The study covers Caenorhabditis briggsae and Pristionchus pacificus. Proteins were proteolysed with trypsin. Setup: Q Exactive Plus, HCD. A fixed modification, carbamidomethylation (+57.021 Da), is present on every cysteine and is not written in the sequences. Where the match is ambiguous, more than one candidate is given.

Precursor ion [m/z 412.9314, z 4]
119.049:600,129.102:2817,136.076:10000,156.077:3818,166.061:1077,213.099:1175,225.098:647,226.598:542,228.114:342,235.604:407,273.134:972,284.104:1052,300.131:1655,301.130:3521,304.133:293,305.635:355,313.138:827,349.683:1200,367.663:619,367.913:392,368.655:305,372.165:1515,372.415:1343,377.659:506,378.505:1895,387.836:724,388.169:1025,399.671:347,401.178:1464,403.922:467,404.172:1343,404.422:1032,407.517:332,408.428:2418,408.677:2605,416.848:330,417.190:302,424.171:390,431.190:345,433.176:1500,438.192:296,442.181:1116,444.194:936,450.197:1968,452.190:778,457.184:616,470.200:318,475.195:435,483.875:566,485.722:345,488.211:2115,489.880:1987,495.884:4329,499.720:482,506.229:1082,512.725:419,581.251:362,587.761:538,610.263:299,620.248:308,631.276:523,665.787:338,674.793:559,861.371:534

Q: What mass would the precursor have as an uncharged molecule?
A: Result 1647.696 Da; calc: (m/z − 1.00728) × 4.

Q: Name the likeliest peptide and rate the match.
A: YHSSYKEEHSTSGH
Conf.: confident

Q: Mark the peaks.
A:
imm(Y): 136.076
y1: 156.077
y2: 213.099
int HS: 225.098
y5-H2O^2+: 235.604
a2: 273.134
y3: 300.131
b2: 301.130
y6-H2O^2+: 304.133
y6^2+: 313.138
y7-H2O^2+: 368.655
y13^4+: 372.165
y13^4+ isotope: 372.415
y7^2+: 377.659
b9^3+: 387.836
b9^3+ isotope: 388.169
y4: 401.178
prec-H2O^4+: 408.428
prec-NH3^4+: 408.677
b10^3+: 416.848
y8-H2O^2+: 433.176
y8^2+: 442.181
y12^3+: 450.197
b4-H2O: 457.184
y5-H2O: 470.200
b4: 475.195
y5: 488.211
y13^3+: 495.884
y9^2+: 506.229
b8^2+: 512.725
b9^2+: 581.251
y10^2+: 587.761
b5-H2O: 620.248
y11^2+: 631.276
y12-H2O^2+: 665.787
y12^2+: 674.793